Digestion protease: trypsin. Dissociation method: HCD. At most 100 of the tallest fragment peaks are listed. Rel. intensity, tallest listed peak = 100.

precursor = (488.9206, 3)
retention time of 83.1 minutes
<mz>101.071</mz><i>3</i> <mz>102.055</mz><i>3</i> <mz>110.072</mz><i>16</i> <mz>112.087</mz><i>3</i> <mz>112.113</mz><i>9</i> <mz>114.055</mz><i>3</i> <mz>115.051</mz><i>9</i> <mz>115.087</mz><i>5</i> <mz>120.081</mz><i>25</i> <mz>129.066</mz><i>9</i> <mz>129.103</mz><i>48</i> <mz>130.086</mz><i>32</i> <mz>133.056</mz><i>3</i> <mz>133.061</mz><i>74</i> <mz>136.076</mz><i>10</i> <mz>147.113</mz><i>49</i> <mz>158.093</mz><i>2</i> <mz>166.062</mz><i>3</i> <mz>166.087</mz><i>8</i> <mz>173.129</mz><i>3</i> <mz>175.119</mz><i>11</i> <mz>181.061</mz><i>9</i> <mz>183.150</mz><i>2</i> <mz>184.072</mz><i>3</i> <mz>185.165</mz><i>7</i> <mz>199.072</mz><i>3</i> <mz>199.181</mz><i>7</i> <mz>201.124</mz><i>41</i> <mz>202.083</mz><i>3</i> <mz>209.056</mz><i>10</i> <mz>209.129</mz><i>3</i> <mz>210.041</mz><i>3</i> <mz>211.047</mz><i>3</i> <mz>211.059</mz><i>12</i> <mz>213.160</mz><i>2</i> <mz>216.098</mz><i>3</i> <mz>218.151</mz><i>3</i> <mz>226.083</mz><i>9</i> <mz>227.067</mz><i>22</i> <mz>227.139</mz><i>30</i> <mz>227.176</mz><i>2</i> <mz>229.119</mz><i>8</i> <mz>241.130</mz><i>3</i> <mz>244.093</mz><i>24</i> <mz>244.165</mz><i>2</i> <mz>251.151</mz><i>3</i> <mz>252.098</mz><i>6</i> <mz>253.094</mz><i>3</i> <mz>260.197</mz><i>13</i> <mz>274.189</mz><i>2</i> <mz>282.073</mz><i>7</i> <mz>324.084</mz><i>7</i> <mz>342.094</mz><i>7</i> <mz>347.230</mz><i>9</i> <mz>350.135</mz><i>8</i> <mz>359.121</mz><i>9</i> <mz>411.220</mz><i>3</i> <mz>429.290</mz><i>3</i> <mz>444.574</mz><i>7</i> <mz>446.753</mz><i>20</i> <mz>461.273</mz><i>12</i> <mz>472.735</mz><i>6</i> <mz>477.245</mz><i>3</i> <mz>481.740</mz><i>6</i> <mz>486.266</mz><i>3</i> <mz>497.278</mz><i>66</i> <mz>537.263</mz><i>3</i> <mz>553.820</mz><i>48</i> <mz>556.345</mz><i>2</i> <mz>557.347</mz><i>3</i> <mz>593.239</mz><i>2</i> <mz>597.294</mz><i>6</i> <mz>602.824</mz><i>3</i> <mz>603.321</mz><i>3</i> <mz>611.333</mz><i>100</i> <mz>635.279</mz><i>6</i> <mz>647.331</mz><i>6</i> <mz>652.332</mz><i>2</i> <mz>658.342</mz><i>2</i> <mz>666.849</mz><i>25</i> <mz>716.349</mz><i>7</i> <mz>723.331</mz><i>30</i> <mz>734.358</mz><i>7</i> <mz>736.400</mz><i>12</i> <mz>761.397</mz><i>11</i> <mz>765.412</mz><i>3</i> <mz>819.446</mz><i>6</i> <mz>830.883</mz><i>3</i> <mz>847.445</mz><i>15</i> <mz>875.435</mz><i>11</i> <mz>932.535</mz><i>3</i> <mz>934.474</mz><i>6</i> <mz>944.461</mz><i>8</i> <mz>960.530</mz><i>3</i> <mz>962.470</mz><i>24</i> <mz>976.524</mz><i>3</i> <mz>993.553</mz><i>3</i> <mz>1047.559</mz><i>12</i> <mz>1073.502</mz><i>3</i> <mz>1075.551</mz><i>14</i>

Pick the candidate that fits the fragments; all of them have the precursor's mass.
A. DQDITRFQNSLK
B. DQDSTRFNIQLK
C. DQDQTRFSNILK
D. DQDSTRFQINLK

A, i.e. DQDITRFQNSLK. Match counts for b and y ions: 12 for A, 6 for B, 7 for C and 7 for D.

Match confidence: 99%
Assignments:
  101.071 immonium Q
  112.087 immonium R-NH3
  120.081 immonium F
  129.103 y1-H2O
  130.086 y1-NH3
  147.113 y1
  173.129 internal-SL-CO
  184.072 internal-NS-H2O
  201.124 internal-SL
  202.083 internal-NS
  216.098 a2
  226.083 b2-H2O
  227.067 b2-NH3
  229.119 internal-DI
  244.093 b2
  260.197 y2
  342.094 b3-NH3
  347.230 y3
  359.121 b3
  446.753 y7²⁺
  461.273 y4
  486.266 internal-DITR
  497.278 y8²⁺
  553.820 y9²⁺
  602.824 y10-NH3²⁺
  603.321 y10-NH3²⁺ M+1
  611.333 y10²⁺
  666.849 y11-NH3²⁺
  736.400 y6
  976.524 y8-NH3
  993.553 y8